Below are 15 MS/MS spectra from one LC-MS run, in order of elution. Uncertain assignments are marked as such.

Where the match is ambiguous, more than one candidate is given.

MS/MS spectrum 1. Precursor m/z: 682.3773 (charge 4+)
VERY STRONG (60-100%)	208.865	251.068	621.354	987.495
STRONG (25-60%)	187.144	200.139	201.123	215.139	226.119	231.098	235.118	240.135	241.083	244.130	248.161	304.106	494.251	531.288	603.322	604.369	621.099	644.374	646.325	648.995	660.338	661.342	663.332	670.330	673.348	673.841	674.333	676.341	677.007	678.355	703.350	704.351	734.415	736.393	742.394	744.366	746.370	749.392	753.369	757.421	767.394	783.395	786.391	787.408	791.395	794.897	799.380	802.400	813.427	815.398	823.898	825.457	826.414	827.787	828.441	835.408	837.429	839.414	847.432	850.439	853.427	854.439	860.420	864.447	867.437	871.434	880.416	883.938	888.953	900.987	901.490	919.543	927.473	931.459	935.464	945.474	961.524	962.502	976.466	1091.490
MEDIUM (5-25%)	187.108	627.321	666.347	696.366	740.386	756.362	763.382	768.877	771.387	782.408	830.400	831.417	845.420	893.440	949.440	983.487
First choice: DKPHVNIGTIGHVDHGKTTLTAAITK isolated at M+2 (confidence 65%)
Assignments:
248.16 y2
604.37 y6
919.54 y9
621.35 y12 2+
825.46 y16 2+
827.79 y24 3+
244.13 b2
962.50 b9
742.39 b14 2+
839.41 b16 2+
226.12 b2-H2O
673.35 b6-H2O
674.33 b6-NH3
787.41 b7-NH3
945.47 b9-NH3
802.40 b15-NH3 2+

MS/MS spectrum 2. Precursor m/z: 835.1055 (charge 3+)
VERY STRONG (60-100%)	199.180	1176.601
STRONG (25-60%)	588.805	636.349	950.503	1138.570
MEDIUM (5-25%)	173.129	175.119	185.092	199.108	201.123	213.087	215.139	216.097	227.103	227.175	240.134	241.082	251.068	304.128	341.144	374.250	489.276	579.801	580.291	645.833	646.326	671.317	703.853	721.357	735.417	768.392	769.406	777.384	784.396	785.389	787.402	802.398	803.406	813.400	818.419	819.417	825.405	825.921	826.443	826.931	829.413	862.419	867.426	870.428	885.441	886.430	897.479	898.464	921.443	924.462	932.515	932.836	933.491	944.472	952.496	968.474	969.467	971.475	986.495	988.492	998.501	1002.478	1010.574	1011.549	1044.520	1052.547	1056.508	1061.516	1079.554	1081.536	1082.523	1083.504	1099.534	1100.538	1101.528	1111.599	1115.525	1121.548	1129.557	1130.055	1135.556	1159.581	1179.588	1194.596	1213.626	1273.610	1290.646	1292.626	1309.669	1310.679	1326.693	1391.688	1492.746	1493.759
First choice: LIGDGAKNQLTTNPENTVFDAKR isolated at M+1 (confidence 99%)
Assignments:
175.12 y1
374.25 y3
489.28 y4
636.35 y5
735.42 y6
950.50 y8
1079.55 y9
1176.60 y10
588.81 y10 2+
1290.65 y11
645.83 y11 2+
1391.69 y12
1492.75 y13
803.41 y14 2+
924.46 y16 2+
1052.55 y19 2+
1138.57 y21 2+
227.18 b2
769.41 b8
897.48 b9
1010.57 b10
1111.60 b11
1326.69 b13
1100.54 b21 2+
933.49 y8-NH3
1061.52 y9-H2O
1159.58 y10-NH3
579.80 y10-H2O 2+
580.29 y10-NH3 2+
1273.61 y11-NH3
1101.53 y20-NH3 2+
1129.56 y21-H2O 2+
1130.06 y21-NH3 2+
1309.67 b13-NH3
768.39 b15-NH3 2+
825.41 b16-NH3 2+
998.50 b19-H2O 2+
1056.51 b20-NH3 2+
199.18 a2
173.13 TV-CO internal
199.11 PE-CO internal
201.12 TV internal
215.14 LT internal
216.10 TN internal
227.10 PE internal
341.14 NPE internal
1310.68 b13-NH3 M+1
1493.76 y13 M+1

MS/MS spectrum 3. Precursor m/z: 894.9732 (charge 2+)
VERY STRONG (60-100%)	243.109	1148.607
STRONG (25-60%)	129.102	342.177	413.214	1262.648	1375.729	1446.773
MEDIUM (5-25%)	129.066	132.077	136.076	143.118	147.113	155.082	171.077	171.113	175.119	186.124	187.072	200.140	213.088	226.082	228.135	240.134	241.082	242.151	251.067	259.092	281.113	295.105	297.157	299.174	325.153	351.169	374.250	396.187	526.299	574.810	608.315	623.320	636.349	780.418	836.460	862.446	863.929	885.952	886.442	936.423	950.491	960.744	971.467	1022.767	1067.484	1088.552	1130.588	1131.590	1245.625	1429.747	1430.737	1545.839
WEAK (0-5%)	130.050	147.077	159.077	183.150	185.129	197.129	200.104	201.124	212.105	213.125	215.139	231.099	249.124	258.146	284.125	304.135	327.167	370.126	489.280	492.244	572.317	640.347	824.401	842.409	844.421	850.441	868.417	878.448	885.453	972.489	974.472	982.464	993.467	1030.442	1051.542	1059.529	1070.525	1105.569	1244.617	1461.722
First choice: NQVALNPTNTVFDAKR isolated at M+1 (confidence 99%)
Assignments:
175.12 y1
374.25 y3
489.28 y4
636.35 y5
836.46 y7
1051.54 y9
1148.61 y10
574.81 y10 2+
1262.65 y11
1375.73 y12
1446.77 y13
1545.84 y14
243.11 b2
342.18 b3
413.21 b4
526.30 b5
640.35 b6
1130.59 y10-H2O
1131.59 y10-NH3
1245.63 y11-NH3
1429.75 y13-NH3
226.08 b2-NH3
325.15 b3-NH3
396.19 b4-NH3
623.32 b6-NH3
885.95 precursor-NH3 2+
143.12 VA-CO internal
159.08 DA-CO internal
171.11 VA internal
185.13 AL internal
187.07 DA internal
200.14 AK internal
201.12 TV internal
212.11 NP internal
228.14 QV internal
299.17 QVA internal

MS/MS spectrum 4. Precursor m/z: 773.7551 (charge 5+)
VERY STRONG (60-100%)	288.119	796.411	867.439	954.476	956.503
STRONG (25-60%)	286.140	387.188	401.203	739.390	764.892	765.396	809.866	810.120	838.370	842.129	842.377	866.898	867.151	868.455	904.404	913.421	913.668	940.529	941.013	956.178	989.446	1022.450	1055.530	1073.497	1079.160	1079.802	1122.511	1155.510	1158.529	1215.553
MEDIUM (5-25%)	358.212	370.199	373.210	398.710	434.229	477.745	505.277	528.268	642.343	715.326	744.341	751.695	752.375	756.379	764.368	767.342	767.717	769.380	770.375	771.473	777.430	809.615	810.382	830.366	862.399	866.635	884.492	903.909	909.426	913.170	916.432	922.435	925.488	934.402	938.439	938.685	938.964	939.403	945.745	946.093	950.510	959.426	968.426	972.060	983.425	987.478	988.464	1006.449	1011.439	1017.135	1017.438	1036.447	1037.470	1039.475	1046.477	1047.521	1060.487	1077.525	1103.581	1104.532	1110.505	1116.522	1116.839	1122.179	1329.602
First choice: ITGEVEGLTEGEHGFHVHQFGDGTNGCTSAGPHFNPK isolated at M+1 (confidence 85%)
Assignments:
358.21 y3
505.28 y4
642.34 y5
739.39 y6
370.20 y6 2+
796.41 y7
398.71 y7 2+
867.44 y8
434.23 y8 2+
954.48 y9
477.75 y9 2+
1055.53 y10
528.27 y10 2+
1158.53 y11
1329.60 y13
744.34 y15 2+
830.37 y17 2+
903.91 y18 2+
1036.45 y20 2+
945.75 y27 3+
1022.45 y29 3+
1079.16 y31 3+
1122.18 y32 3+
401.20 b4
959.43 y19-NH3 2+
1122.51 b21-H2O 2+
373.21 a4
286.14 GEV internal
288.12 TGE internal
387.19 TGEV internal
904.40 y18 2+ M+1

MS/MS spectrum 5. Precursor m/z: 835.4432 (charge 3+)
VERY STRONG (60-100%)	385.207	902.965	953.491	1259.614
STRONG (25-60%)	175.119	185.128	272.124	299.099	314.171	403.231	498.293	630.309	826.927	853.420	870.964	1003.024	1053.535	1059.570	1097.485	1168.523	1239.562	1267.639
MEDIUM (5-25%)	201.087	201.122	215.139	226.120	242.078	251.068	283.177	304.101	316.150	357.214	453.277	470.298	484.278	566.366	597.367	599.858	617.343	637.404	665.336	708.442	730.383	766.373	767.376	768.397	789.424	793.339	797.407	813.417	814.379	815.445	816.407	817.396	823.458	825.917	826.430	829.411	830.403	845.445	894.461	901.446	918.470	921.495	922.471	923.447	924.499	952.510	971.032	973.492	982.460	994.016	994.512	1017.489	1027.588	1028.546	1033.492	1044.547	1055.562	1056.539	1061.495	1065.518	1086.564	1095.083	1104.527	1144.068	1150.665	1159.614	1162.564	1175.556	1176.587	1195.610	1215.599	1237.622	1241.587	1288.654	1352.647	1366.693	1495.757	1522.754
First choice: IAEAIVTPGKGILAADESTGTM[+15.9949]GKR isolated at M+2 (confidence 99%)
Assignments:
175.12 y1
665.34 y6
853.42 y8
982.46 y9
1097.49 y10
1168.52 y11
1239.56 y12
1352.65 y13
1522.75 y15
825.92 y16 2+
902.97 y18 2+
953.49 y19 2+
1003.02 y20 2+
1059.57 y21 2+
1095.08 y22 2+
1159.61 y23 2+
185.13 b2
314.17 b3
385.21 b4
498.29 b5
597.37 b6
789.42 y8-CH4SO
1033.49 y10-CH4SO
1104.53 y11-CH4SO
1288.65 y13-CH4SO
870.96 y18-CH4SO 2+
894.46 y18-NH3 2+
921.50 y19-CH4SO 2+
994.02 y20-H2O 2+
994.51 y20-NH3 2+
1086.56 y22-NH3 2+
357.21 a4
470.30 a5
201.09 AE internal
201.12 VT internal
272.12 AEA internal
283.18 PGK internal
566.37 PGKGIL internal

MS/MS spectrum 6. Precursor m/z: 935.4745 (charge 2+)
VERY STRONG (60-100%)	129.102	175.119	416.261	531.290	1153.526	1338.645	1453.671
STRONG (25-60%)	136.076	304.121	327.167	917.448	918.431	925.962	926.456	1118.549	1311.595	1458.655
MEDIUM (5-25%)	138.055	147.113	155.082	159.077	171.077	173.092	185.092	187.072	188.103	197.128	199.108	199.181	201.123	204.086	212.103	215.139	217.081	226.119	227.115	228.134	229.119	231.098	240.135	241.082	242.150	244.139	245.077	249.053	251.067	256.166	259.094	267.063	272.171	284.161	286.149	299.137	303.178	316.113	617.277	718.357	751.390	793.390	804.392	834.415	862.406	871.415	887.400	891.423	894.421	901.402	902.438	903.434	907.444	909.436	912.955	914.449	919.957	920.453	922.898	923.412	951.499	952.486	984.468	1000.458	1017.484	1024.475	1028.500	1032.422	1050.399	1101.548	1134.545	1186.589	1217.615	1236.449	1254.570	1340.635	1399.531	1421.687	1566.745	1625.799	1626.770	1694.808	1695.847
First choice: SRGFGFVTVNSADDIQR isolated at M+1 (confidence 99%)
Assignments:
175.12 y1
303.18 y2
416.26 y3
531.29 y4
804.39 y7
918.43 y8
1017.48 y9
1118.55 y10
1217.62 y11
1421.69 y13
1625.80 y15
244.14 b2
751.39 b7
951.50 b9
1338.65 b13
1453.67 b14
1566.75 b15
1694.81 b16
286.15 y2-NH3
901.40 y8-NH3
1000.46 y9-NH3
227.12 b2-NH3
834.42 b8-H2O
925.96 precursor-H2O 2+
926.46 precursor-NH3 2+

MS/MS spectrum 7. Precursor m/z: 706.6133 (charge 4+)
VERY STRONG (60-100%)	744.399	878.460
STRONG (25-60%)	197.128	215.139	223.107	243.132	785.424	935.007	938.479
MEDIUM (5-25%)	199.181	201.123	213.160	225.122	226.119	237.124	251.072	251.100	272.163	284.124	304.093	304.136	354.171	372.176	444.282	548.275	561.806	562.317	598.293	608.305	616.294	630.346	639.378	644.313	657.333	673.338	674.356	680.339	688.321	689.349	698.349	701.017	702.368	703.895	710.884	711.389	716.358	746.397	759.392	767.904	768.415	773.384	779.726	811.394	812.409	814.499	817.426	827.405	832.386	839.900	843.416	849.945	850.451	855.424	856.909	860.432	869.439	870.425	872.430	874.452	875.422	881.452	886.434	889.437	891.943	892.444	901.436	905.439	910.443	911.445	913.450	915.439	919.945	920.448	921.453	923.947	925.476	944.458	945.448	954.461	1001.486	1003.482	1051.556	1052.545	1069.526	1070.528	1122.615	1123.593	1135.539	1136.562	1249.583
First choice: ELELDMNKTNVNGGAIALGHPVGTSGAR isolated at M+2 (confidence 80%)
Assignments:
548.28 y6
744.40 y8
881.45 y9
938.48 y10
1051.56 y11
1122.62 y12
561.81 y12 2+
710.88 y16 2+
767.90 y17 2+
817.43 y18 2+
874.45 y19 2+
779.73 y24 3+
860.43 y26 3+
243.13 b2
372.18 b3
644.31 b11 2+
811.39 b24 3+
237.12 y5-H2O 2+
920.45 y10-H2O
921.45 y10-NH3
702.37 y16-NH3 2+
759.39 y17-NH3 2+
225.12 b2-H2O
354.17 b3-H2O
215.14 a2
711.39 y16 2+ M+1

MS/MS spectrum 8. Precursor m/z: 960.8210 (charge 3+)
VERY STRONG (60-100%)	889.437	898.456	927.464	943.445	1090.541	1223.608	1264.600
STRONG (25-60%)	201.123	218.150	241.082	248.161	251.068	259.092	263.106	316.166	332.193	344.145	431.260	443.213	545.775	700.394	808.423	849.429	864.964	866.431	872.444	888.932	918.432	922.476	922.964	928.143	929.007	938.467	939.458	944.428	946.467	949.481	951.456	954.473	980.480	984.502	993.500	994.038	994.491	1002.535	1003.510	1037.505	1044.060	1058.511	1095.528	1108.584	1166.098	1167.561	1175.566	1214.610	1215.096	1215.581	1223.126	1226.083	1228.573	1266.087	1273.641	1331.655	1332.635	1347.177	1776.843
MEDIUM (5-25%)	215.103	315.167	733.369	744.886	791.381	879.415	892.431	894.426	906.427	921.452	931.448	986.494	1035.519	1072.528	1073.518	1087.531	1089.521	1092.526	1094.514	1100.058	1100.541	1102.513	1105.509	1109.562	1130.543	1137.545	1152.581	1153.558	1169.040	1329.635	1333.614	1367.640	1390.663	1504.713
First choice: VSFTNDETEKLTDRIQNAGTEVVNAK isolated at M+1 (confidence 99%)
Assignments:
218.15 y2
332.19 y3
431.26 y4
1002.54 y10
700.39 y13 2+
808.42 y15 2+
864.96 y16 2+
929.01 y17 2+
1044.06 y19 2+
1108.58 y20 2+
1166.10 y21 2+
1223.13 y22 2+
1273.64 y23 2+
849.43 y23 3+
1347.18 y24 2+
898.46 y24 3+
927.46 y25 3+
1264.60 b11
939.46 b16 2+
1175.57 b21 2+
1331.66 b24 2+
201.12 y2-NH3
315.17 y3-NH3
984.50 y10-H2O
1100.06 y20-NH3 2+
1214.61 y22-NH3 2+
316.17 b3-H2O
866.43 b15-H2O 2+
1102.51 b20-NH3 2+
954.47 precursor-H2O 3+

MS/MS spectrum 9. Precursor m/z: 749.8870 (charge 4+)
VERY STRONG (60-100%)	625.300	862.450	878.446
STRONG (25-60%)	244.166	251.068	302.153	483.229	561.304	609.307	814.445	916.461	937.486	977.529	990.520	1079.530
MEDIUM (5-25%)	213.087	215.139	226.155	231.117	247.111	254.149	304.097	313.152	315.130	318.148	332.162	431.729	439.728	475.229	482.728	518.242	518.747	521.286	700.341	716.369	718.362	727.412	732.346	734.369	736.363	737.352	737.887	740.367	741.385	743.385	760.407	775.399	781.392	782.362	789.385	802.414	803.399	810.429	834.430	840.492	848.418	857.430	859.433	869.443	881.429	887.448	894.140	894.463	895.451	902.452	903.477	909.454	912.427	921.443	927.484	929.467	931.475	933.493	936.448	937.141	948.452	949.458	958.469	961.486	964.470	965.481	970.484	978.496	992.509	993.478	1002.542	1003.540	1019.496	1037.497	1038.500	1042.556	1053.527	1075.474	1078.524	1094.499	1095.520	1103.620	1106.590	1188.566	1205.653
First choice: NAESNAEFKGLDVDSLVVEHIQVNAAPK isolated at M+2 (confidence 75%)
Assignments:
244.17 y2
727.41 y7
840.49 y8
1106.59 y10
1205.65 y11
810.43 y15 2+
1002.54 y19 2+
760.41 y21 3+
894.14 y25 3+
937.14 y26 3+
315.13 b3
895.45 b17 2+
226.16 y2-H2O
936.45 b18-NH3 2+

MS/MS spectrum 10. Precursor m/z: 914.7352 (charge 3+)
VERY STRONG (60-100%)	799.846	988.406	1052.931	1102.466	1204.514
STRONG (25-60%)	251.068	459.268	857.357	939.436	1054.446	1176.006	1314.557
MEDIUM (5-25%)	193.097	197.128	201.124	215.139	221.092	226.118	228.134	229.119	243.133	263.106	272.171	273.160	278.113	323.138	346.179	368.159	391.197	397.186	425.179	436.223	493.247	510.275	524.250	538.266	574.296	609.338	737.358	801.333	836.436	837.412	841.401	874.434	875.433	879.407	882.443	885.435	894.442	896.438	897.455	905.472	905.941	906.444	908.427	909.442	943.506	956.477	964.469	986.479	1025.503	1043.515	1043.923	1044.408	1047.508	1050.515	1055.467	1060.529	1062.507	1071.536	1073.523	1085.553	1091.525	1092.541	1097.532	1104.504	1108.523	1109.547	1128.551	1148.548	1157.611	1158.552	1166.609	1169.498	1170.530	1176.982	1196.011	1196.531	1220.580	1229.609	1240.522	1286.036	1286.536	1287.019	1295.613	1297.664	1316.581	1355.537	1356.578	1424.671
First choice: LGYGFVEFDDSRDADDCVYDLNGR isolated at M+1 (confidence 90%)
Assignments:
346.18 y3
459.27 y4
574.30 y5
737.36 y6
836.44 y7
939.44 y8
1054.45 y9
1169.50 y10
1240.52 y11
1355.54 y12
799.85 y14 2+
857.36 y15 2+
988.41 y17 2+
1052.93 y18 2+
1102.47 y19 2+
1176.01 y20 2+
1204.51 y21 2+
1286.04 y22 2+
1314.56 y23 2+
391.20 b4
538.27 b5
1043.92 y18-H2O 2+
1044.41 y18-NH3 2+
1196.01 y21-NH3 2+
510.28 a5
193.10 GY-CO internal
201.12 VE-CO internal
221.09 GY internal
228.13 LN internal
229.12 VE internal
278.11 GYG internal
368.16 YGF internal
425.18 GYGF internal
1286.54 y22 2+ M+1

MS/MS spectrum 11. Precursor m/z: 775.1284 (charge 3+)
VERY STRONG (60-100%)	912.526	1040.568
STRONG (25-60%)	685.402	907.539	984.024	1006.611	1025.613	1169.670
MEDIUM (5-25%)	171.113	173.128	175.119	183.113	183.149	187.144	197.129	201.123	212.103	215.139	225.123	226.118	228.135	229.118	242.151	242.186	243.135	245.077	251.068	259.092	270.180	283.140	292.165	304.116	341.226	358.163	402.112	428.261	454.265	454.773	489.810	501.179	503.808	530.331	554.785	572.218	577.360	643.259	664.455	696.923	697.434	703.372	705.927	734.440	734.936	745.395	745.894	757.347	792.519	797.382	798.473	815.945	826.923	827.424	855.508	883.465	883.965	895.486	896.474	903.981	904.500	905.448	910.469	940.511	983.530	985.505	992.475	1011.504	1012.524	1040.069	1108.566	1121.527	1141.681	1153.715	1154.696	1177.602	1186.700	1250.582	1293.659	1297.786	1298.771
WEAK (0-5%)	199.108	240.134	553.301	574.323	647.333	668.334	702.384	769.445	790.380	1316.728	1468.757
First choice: ALRLPLQDVYKIGGIGTVPVGR isolated at M+1 (confidence 99%)
Assignments:
175.12 y1
428.26 y4
685.40 y7
798.47 y8
855.51 y9
912.53 y10
1025.61 y11
1153.72 y12
577.36 y12 2+
341.23 b3
664.46 b6
792.52 b7
907.54 b8
454.27 b8 2+
1006.61 b9
503.81 b9 2+
1169.67 b10
1297.79 b11
705.93 b12 2+
734.44 b13 2+
895.49 y10-NH3
1298.77 y13-H2O
696.92 b12-H2O 2+
1141.68 a10
171.11 IG internal
173.13 TV-CO internal
183.11 TV-H2O internal
197.13 VP internal
201.12 TV internal
228.14 IGG internal
242.15 LQ internal
242.19 KI internal
292.17 YK internal
553.30 PLQDV internal
734.94 b13 2+ M+1

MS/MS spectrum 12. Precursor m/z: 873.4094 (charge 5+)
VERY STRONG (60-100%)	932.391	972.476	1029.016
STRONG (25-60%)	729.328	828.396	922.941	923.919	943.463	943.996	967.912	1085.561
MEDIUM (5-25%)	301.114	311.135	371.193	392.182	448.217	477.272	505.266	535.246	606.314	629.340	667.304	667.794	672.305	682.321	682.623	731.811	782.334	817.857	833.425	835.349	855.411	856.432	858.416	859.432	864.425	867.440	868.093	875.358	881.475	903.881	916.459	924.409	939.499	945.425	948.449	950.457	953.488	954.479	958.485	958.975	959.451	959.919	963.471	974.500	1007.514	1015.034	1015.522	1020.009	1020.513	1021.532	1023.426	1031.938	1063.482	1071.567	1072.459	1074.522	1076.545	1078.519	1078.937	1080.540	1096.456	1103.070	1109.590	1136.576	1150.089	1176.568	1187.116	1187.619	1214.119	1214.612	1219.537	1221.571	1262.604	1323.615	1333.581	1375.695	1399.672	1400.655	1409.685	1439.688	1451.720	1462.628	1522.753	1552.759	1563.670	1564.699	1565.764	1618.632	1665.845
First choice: IYDITKFLDEHPGGEEVLLEQAGGDATENFEDVGHSSDAR isolated at M+2 (confidence 99%)
Assignments:
448.22 y4
535.25 y5
672.31 y6
729.33 y7
828.40 y8
1072.46 y10
1219.54 y11
1333.58 y12
1462.63 y13
731.81 y13 2+
1563.67 y14
782.33 y14 2+
817.86 y15 2+
875.36 y16 2+
903.88 y17 2+
932.39 y18 2+
967.91 y19 2+
1031.94 y20 2+
1096.46 y21 2+
1323.62 y25 2+
392.18 b3
505.27 b4
606.31 b5
881.48 b7
1109.59 b9
1375.70 b11
858.42 b15 2+
922.94 b16 2+
972.48 b17 2+
1029.02 b18 2+
1085.56 b19 2+
1150.09 b20 2+
1214.12 b21 2+
833.43 b22 3+
1399.67 b26 2+
1023.43 y20-NH3 2+
963.47 b17-H2O 2+
1020.01 b18-H2O 2+
1020.51 b18-NH3 2+
1076.55 b19-H2O 2+
477.27 a4
301.11 AGGD internal
371.19 LEQ internal
1214.61 b21 2+ M+1

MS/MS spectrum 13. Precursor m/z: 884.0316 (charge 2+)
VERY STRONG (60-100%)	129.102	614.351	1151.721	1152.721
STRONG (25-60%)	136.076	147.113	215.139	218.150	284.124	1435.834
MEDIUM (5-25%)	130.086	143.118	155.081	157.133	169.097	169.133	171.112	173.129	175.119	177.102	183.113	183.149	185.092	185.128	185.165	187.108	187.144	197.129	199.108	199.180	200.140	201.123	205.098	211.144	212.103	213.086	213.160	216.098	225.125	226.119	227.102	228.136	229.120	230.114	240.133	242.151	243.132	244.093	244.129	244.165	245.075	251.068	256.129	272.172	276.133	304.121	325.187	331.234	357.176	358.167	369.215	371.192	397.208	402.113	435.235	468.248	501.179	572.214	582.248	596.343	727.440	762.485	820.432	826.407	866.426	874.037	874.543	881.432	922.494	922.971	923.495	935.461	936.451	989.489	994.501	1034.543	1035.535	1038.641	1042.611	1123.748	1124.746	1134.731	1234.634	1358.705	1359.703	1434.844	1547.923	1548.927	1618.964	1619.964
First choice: EIQTAIRLLLPGELAK isolated at M+2 (confidence 85%)
Assignments:
147.11 y1
218.15 y2
331.23 y3
614.35 y6
727.44 y7
243.13 b2
371.19 b3
1038.64 b9
1151.72 b10
1434.84 b13
1547.92 b14
1618.96 b15
129.10 y1-H2O
130.09 y1-NH3
200.14 y2-H2O
201.12 y2-NH3
596.34 y6-H2O
225.13 b2-H2O
215.14 a2
874.04 precursor-H2O 2+
284.12 PGE internal
397.21 LPGE internal
468.25 PGELA internal
874.54 precursor-H2O 2+ M+1
1152.72 b10 M+1
1548.93 b14 M+1
1619.96 b15 M+1

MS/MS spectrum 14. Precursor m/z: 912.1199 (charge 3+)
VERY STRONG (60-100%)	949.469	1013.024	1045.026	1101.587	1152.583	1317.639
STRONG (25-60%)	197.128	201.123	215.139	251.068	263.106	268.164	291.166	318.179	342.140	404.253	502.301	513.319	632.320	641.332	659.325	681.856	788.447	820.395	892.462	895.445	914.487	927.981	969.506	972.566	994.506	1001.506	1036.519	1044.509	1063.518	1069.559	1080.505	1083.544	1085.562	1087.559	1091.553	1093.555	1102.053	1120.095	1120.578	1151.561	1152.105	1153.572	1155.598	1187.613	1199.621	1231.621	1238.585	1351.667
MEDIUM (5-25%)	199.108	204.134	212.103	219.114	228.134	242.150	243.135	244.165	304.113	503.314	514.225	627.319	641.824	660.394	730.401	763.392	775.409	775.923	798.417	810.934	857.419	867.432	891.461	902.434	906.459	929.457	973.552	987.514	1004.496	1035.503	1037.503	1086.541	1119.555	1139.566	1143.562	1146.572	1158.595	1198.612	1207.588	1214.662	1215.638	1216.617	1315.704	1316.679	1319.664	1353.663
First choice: AGSGSATLSM[+15.9949]AYAGTRFTASVLDALNGK isolated at M+1 (confidence 90%)
Assignments:
204.13 y2
318.18 y3
502.30 y5
730.40 y7
775.41 y15 2+
810.93 y16 2+
892.46 y17 2+
927.98 y18 2+
1001.51 y19 2+
1045.03 y20 2+
1152.11 y22 2+
1187.61 y23 2+
969.51 y19-CH4SO 2+
1013.02 y20-CH4SO 2+
1036.52 y20-NH3 2+
1120.10 y22-CH4SO 2+
342.14 b5-H2O
514.23 b7-H2O
627.32 b8-H2O
1143.56 b24-NH3 2+

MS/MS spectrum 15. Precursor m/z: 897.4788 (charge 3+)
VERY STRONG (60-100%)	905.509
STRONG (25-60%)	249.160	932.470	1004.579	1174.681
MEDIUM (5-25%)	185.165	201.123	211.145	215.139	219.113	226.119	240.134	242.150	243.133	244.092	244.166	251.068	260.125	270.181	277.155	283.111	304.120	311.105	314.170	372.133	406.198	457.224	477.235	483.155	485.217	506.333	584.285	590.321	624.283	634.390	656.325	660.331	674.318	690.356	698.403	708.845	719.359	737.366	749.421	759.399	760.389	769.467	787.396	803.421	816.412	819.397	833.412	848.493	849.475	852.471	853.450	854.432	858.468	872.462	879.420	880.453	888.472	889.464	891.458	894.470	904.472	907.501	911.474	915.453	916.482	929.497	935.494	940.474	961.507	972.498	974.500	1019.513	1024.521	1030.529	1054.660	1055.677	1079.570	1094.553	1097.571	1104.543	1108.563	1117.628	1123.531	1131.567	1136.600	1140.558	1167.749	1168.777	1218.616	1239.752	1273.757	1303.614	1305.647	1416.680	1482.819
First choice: YIEAIENVPCGNIVGLVGVDQFLVK isolated at M+1 (confidence 90%)
Assignments:
506.33 y4
634.39 y5
749.42 y6
848.49 y7
905.51 y8
1004.58 y9
1174.68 y11
1273.76 y12
277.16 b2
406.20 b3
477.24 b4
590.32 b5
719.36 b6
833.41 b7
932.47 b8
1303.61 b12
1416.68 b13
888.47 y8-NH3
915.45 b8-NH3
249.16 a2
904.47 a8
891.46 precursor-NH3 3+
270.18 IVG internal
314.17 IEA internal
372.13 PCGN internal
485.22 PCGNI internal
584.29 PCGNIV internal

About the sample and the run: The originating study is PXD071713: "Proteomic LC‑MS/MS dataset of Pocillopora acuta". Sampled organism(s): Pocillopora acuta. The peptides result from digestion with trypsin. The peptide ions were fragmented by HCD; the mass spectrometer was Q Exactive HF.